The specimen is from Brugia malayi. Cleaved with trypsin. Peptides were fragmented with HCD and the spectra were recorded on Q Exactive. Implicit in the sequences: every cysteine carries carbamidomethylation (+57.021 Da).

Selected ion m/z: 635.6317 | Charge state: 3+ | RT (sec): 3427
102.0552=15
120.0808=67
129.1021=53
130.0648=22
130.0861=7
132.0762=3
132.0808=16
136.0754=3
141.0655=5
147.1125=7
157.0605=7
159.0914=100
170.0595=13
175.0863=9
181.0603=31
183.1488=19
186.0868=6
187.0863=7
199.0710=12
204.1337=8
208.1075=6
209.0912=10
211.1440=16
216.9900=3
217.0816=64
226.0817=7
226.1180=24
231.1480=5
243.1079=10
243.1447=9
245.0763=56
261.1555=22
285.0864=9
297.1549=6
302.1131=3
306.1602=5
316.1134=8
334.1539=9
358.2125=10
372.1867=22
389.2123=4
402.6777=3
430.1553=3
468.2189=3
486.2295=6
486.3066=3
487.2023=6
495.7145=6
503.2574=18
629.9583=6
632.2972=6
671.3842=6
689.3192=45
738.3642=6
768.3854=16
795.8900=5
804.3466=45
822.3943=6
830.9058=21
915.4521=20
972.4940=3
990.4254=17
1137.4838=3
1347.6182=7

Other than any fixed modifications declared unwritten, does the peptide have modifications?
Negative.

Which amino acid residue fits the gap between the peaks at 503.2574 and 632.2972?
Taking the difference yields 129.0398, in agreement with glutamate (E), residue mass 129.0426.

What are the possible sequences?
DEANKPIFWDGENQGGK (confidence 0.99)

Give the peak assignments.
159.0914 → imm(W)
120.0808 → imm(F)
217.0816 → a2
245.0763 → b2
129.1021 → y1-H2O
689.3192 → y7
804.3466 → y8
372.1867 → y4-NH3
261.1555 → y3
830.9058 → y15(2+)
915.4521 → b8
183.1488 → internal PI-CO
503.2574 → y5
990.4254 → y9
211.1440 → internal PI
768.3854 → b7
102.0552 → imm(E)
358.2125 → internal PIF
243.1079 → internal NQ
334.1539 → internal FW
243.1447 → y3-H2O
316.1134 → b3
204.1337 → y2
1347.6182 → y12
147.1125 → y1
130.0861 → y1-NH3
629.9583 → precursor-NH3(3+)
632.2972 → y6
495.7145 → y9(2+)
738.3642 → y13(2+)
822.3943 → y15-NH3(2+)
186.0868 → internal AN
487.2023 → y9-NH3(2+)
486.2295 → y5-NH3
306.1602 → internal FW-CO
389.2123 → y4
302.1131 → internal WD
1137.4838 → y10
430.1553 → b4
486.3066 → internal KPIF
402.6777 → y8(2+)

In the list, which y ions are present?
y1, y2, y3, y4, y5, y6, y7, y8, y9, y10, y12, y13 and y15.

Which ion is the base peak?
mz=159.0914; ion=imm(W); description=the immonium ion of tryptophan